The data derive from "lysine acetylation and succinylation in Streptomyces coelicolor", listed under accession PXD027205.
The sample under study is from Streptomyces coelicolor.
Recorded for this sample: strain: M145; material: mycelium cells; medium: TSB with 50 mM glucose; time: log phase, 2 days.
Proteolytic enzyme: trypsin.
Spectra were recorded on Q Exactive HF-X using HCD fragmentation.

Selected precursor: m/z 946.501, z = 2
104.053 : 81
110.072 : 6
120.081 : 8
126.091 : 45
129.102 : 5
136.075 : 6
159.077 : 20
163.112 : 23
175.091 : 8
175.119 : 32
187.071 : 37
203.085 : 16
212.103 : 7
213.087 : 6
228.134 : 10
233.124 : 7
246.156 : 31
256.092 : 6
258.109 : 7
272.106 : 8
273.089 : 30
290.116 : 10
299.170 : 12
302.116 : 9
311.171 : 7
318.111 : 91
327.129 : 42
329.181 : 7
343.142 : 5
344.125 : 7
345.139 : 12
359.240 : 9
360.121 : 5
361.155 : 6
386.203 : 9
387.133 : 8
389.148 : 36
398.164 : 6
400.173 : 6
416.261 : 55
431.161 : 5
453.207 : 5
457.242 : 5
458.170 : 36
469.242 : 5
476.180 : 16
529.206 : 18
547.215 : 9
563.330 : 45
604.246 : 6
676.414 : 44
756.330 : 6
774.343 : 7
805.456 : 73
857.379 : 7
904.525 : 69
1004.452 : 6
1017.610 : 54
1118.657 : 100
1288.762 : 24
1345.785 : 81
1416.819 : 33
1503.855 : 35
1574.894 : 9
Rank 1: DAMASAGK[Acetyl]TLVELFGLAR
Confidence: almost certain, 99%
Mods: acetylation on K8 | Chemical formula: C83H138N22O26S | Monoisotopic mass: 1890.9873 Da | Bond coverage: 16 of 17 | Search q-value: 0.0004 | Neutral mass: 1890.987 Da | Order taken from the database: D1-A2
What each peak is:
104.053 : 81 immonium M
110.072 : 6 none
120.081 : 8 immonium F
126.091 : 45 immonium K(ac)-NH3
129.102 : 5 none
136.075 : 6 none
159.077 : 20 a2
163.112 : 23 none
175.091 : 8 int. AM-CO
175.119 : 32 y1
187.071 : 37 b2
203.085 : 16 int. AM
212.103 : 7 none
213.087 : 6 none
228.134 : 10 int. GK[Acetyl]
233.124 : 7 none
246.156 : 31 y2
256.092 : 6 none
258.109 : 7 none
272.106 : 8 none
273.089 : 30 none
290.116 : 10 a3
299.170 : 12 int. AGK[Acetyl]
302.116 : 9 none
311.171 : 7 int. GK[Acetyl]T-H2O
318.111 : 91 b3
327.129 : 42 none
329.181 : 7 int. GK[Acetyl]T
343.142 : 5 none
344.125 : 7 none
345.139 : 12 none
359.240 : 9 y3
360.121 : 5 none
361.155 : 6 a4
386.203 : 9 int. SAGK[Acetyl]
387.133 : 8 none
389.148 : 36 b4
398.164 : 6 none
400.173 : 6 none
416.261 : 55 y4
431.161 : 5 none
453.207 : 5 none
457.242 : 5 none
458.170 : 36 b5-H2O
469.242 : 5 none
476.180 : 16 b5
529.206 : 18 b6-H2O
547.215 : 9 b6
563.330 : 45 y5
604.246 : 6 none
676.414 : 44 y6
756.330 : 6 b8-H2O
774.343 : 7 b8
805.456 : 73 y7
857.379 : 7 b9-H2O
904.525 : 69 y8
1004.452 : 6 none
1017.610 : 54 y9
1118.657 : 100 y10
1288.762 : 24 y11
1345.785 : 81 y12
1416.819 : 33 y13
1503.855 : 35 y14
1574.894 : 9 y15